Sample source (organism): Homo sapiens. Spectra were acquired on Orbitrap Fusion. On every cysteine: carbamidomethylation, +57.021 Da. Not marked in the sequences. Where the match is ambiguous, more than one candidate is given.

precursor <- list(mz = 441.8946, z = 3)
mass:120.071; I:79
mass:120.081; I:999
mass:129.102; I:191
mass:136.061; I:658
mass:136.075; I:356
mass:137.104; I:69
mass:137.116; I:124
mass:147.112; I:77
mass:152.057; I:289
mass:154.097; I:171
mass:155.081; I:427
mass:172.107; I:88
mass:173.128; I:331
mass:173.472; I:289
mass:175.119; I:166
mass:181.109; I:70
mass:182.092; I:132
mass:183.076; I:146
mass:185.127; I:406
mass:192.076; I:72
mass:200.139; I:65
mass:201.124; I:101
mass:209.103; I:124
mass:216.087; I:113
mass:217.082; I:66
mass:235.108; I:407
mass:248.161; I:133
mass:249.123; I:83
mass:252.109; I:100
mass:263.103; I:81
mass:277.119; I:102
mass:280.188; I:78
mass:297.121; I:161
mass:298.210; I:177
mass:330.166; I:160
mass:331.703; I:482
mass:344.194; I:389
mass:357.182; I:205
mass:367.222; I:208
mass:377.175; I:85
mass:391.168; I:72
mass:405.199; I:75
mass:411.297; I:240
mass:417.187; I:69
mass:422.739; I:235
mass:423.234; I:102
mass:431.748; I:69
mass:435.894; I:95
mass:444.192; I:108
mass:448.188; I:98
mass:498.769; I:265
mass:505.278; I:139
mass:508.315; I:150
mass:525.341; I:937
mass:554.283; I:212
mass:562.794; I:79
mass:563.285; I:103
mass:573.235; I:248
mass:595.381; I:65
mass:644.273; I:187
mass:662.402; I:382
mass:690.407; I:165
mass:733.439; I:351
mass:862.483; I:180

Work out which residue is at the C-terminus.
R, arginine.

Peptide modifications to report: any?
Yes, the peptide bears a heavy SILAC label on R11.

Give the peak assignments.
y1+ (185.127), y2+ (298.210), y3+ (411.297), y4+ (525.341), y5+ (662.402), y5++ (331.703), y6+ (733.439), y6++ (367.222), y7+ (862.483), y7++ (431.748), y8++ (505.278), y9++ (562.794), y4-NH3+ (508.315), y7-H2O++ (422.739), y7-NH3++ (423.234), y9-NH3++ (554.283), b2-H2O+ (182.092), b2-NH3+ (183.076), b3-H2O+ (297.121), b4-H2O+ (444.192), b5-H2O+ (573.235), b6-H2O+ (644.273), b7-H2O++ (391.168), b8-H2O++ (448.188), a2+ (172.107), prec-H2O+++ (435.894), AH-CO internal (181.109), AH internal (209.103), DF-CO internal (235.108), FE-CO internal (249.123), HN internal (252.109), DF internal (263.103), FE internal (277.119), imm F (120.081)

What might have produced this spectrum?
QADFEAHNILR[Label:13C(6)15N(4)] - secure

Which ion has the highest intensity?
m/z 120.081 is assigned as imm F, that is, the immonium ion of phenylalanine.